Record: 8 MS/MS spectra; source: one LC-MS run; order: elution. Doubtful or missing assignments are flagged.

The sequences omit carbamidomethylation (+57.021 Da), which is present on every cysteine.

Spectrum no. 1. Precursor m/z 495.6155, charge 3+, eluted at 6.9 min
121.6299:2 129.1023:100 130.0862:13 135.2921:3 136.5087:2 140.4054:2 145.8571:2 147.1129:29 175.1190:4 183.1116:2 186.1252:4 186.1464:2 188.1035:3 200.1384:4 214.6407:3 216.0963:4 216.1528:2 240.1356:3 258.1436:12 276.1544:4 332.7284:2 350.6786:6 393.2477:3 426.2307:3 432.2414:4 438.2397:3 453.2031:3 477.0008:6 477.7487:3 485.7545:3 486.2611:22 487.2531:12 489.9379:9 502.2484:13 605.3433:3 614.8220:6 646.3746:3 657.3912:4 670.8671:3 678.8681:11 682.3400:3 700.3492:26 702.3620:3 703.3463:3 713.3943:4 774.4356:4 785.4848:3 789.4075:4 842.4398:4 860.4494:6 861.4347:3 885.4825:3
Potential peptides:
1. KKVEATKPTPEEK, 90%
Annotated peaks: 129.10 b(2)++, 130.09 y(1)-NH3, 147.11 y(1), 258.14 y(2)-H2O, 276.15 y(2), 350.68 y(6)++, 393.25 b(7)++, 489.94 parent-NH3+++, 502.25 y(4), 605.34 b(11)++, 614.82 y(11)++, 657.39 b(6), 678.87 y(12)++, 682.34 y(6)-H2O, 700.35 y(6), 785.48 b(7)

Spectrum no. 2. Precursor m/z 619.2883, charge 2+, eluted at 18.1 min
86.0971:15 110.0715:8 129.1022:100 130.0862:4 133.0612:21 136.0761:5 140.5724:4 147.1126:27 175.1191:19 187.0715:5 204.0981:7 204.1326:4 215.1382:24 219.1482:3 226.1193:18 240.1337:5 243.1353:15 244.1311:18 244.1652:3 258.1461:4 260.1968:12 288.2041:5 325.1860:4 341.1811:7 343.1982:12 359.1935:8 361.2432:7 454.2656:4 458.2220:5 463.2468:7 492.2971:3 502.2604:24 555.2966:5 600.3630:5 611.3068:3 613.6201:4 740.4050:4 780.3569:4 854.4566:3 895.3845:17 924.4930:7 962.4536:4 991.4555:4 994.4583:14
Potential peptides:
1. DKVDYDPNSGK, 90%
Annotated peaks: 129.10 y(1)-H2O, 130.09 y(1)-NH3, 136.08 immonium Y, 147.11 y(1), 204.13 y(2), 226.12 b(2)-H2O, 244.13 b(2), 325.19 b(3)-H2O, 343.20 b(3), 458.22 b(4), 502.26 y(5), 780.36 y(7), 895.38 y(8), 994.46 y(9)

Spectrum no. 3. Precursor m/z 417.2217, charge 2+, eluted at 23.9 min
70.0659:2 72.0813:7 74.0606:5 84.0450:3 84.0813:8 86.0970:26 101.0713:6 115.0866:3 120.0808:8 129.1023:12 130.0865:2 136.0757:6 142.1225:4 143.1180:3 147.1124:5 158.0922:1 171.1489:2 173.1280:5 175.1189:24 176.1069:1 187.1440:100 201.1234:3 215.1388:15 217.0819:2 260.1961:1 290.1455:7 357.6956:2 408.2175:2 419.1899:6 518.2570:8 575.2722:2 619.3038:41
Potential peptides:
1. TITVEDR, 85%
Annotated peaks: 72.08 immonium V, 74.06 a(1), 84.05 immonium E-H2O, 86.10 immonium L/I, 158.09 y(1)-NH3, 173.13 internal-TV-CO, 175.12 y(1), 187.14 a(2), 201.12 internal-TV, 215.14 b(2), 290.15 y(2), 357.70 y(6)-H2O++, 408.22 parent-H2O++, 419.19 y(3), 518.26 y(4), 619.30 y(5)

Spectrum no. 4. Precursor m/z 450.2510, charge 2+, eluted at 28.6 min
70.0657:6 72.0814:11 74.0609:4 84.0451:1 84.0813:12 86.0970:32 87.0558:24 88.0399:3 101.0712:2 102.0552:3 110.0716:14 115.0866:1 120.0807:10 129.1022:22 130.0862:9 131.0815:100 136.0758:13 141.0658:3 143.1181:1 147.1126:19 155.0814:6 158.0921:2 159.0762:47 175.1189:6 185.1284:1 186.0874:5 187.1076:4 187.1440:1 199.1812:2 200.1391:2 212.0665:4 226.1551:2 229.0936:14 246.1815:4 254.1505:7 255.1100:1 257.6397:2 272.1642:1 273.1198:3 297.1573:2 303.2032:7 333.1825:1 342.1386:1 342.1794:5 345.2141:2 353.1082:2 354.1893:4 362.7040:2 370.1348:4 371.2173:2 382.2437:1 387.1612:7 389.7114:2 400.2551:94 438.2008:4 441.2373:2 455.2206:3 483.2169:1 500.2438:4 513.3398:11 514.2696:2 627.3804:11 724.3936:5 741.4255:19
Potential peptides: not identified

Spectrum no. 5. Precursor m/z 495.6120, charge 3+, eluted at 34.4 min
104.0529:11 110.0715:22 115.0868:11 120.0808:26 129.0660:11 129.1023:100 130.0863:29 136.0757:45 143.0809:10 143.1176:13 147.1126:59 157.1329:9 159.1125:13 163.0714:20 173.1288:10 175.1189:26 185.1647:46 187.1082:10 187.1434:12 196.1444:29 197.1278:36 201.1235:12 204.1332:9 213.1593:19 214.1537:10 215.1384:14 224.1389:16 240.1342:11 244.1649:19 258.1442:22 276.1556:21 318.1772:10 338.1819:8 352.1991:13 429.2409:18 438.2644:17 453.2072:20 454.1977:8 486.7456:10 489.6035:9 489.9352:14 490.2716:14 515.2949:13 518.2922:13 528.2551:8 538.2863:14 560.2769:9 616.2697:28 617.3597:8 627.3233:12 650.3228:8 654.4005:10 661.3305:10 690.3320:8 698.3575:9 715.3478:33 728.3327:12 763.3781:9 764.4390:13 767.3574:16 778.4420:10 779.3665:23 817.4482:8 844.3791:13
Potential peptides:
1. QIVDHKFVTVNGK, 98%
Annotated peaks: 110.07 immonium H, 120.08 immonium F, 129.10 y(1)-H2O, 130.09 y(1)-NH3, 147.11 y(1), 187.11 y(2)-NH3, 204.13 y(2), 214.15 a(2), 224.14 b(2)-H2O, 318.18 y(3), 352.20 b(6)-H2O++, 489.60 parent-H2O+++, 489.94 parent-NH3+++, 490.27 parent-NH3+++ isotope, 515.29 y(9)++, 518.29 y(5), 528.26 internal-DHKF, 617.36 y(6)

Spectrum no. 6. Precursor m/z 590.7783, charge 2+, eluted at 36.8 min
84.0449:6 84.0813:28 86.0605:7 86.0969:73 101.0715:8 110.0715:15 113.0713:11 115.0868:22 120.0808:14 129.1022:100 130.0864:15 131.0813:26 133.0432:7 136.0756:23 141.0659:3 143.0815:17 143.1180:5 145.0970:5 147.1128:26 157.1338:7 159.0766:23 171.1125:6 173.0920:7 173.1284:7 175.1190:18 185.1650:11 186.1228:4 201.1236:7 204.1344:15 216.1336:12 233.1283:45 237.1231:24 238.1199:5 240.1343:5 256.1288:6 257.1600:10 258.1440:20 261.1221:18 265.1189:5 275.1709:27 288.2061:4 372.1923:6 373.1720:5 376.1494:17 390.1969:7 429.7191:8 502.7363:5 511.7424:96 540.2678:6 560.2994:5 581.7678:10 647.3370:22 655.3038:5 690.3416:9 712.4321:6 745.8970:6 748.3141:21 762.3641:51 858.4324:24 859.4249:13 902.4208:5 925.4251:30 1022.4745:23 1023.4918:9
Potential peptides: no reliable match

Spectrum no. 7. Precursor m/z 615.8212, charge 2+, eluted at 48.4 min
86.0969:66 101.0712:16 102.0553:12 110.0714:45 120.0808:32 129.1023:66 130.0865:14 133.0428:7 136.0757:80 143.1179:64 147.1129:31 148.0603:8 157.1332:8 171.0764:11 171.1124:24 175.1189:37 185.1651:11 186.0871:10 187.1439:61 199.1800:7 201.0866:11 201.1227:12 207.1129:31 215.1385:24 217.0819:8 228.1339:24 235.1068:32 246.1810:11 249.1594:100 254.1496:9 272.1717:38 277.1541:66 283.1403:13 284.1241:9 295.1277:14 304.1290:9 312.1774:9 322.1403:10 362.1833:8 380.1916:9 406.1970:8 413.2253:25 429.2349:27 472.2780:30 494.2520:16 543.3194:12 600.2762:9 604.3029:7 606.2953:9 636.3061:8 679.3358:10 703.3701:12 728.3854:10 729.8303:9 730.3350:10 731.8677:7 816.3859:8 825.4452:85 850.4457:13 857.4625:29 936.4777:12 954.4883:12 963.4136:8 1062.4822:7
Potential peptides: none found

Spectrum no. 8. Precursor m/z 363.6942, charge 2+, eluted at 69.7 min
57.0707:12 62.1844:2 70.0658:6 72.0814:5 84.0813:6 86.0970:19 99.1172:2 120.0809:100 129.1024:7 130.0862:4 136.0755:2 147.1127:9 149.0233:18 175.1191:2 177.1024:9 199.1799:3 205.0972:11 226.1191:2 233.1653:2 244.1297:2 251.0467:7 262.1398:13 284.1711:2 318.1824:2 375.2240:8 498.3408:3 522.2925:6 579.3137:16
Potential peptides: unassigned

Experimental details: Proteins were subjected to digestion with trypsin.